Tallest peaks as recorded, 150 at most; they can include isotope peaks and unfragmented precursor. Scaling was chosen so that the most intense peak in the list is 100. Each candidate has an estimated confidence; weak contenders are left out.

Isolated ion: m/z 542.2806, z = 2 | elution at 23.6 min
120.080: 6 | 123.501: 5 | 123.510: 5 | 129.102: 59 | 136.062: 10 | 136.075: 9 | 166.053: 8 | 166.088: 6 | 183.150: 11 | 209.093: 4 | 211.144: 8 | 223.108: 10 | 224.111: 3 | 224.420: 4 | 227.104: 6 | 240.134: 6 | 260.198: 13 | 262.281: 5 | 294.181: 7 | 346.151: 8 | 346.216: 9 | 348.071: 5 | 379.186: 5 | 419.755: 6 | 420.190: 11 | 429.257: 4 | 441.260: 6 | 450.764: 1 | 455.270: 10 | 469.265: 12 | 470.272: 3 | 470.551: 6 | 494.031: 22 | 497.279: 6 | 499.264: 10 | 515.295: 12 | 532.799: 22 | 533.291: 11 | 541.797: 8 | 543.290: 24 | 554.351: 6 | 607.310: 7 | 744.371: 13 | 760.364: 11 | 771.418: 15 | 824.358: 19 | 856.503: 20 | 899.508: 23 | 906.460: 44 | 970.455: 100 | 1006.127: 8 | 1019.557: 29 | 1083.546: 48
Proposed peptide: LPEHM[+15.9949]AEKL
ID confidence: 99%
Theoretical neutral mass: 1082.5430 Da | Precursor mass error: +3.3 ppm | Bonds covered: 5 of 8 | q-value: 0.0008 | Species: Homo sapiens | Neutral mass: 1082.547 Da | Order not shown by the fragments: M5-E7, K8-L9
Fragment matches:
- y8, 970.455
- precursor, 1083.546
- y8-CH4SO, 906.460
- b7, 824.358
- y2, 260.198
- y6, 744.371
- a2, 183.150
- b7-CH4SO, 760.364
- b2, 211.144
- y5, 607.310

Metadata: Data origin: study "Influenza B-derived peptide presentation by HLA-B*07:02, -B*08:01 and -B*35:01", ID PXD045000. Sample origin: Homo sapiens. Conditions of this sample: strain: C1R.B*35:01; material: B-lymphoblastoid cells; genotype: transfected with HLA-B*35:01; treatment: uninfected; extract: HLA class I peptides immunopurified with W6/32 antibody; fraction: pool 5. Peptides analyzed as is, no protease digest. MS instrument: Q Exactive.